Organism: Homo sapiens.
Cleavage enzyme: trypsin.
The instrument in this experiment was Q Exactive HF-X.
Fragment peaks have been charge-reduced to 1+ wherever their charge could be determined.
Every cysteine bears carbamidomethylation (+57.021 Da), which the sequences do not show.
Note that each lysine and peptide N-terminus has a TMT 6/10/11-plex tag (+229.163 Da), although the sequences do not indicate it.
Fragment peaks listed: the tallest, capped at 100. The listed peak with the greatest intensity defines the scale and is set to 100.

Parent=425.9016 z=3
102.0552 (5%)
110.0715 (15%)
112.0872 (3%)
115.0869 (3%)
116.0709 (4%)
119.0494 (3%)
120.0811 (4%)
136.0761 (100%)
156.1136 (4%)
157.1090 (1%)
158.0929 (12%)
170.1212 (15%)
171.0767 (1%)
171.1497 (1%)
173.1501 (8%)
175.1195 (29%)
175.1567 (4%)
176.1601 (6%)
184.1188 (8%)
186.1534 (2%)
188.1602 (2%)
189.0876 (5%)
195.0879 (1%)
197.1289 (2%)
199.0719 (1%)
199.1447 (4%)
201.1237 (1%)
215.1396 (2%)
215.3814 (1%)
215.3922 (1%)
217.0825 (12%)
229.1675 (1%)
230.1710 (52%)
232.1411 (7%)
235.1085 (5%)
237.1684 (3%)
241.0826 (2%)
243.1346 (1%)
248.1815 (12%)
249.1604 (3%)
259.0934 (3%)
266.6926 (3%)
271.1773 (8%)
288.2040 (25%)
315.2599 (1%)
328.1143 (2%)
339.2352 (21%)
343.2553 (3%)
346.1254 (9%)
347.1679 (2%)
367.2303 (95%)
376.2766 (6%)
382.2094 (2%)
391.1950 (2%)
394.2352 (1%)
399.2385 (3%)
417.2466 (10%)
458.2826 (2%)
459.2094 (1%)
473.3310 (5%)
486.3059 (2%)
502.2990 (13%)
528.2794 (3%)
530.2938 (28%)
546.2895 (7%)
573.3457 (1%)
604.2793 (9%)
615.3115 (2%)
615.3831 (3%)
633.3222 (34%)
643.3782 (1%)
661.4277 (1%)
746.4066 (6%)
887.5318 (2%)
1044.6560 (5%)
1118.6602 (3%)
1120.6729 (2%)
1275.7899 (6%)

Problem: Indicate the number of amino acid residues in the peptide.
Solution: Length: 8 residues.

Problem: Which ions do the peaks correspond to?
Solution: y1 (175.1195), y2 (288.2040), y3 (417.2466), y4 (546.2895), y5 (633.3222), y6 (746.4066), b1 (367.2303), b1^2 (184.1188), b2 (530.2938), b3 (643.3782), y1-18 (157.1090), y1-17 (158.0929), y2-17 (271.1773), y3-18 (399.2385), y4-18 (528.2794), y5-18 (615.3115), a1 (339.2352), a2 (502.2990), a3 (615.3831), int. SE-28 (189.0876), int. SE-18 (199.0719), int. LS (201.1237), int. EL-28 (215.1396), int. SE (217.0825), int. EE-18 (241.0826), int. EL (243.1346), int. EE (259.0934), int. SEE-18 (328.1143), int. SEE (346.1254), int. LSEE (459.2094), imm(E) (102.0552), imm(H) (110.0715), imm(R-17) (112.0872), imm(Y) (136.0761), tag ion (230.1710)

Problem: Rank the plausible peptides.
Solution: HYLSEELR (firm)

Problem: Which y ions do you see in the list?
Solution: y1, y2, y3, y4, y5 and y6.

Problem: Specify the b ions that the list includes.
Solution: b1, b2 and b3.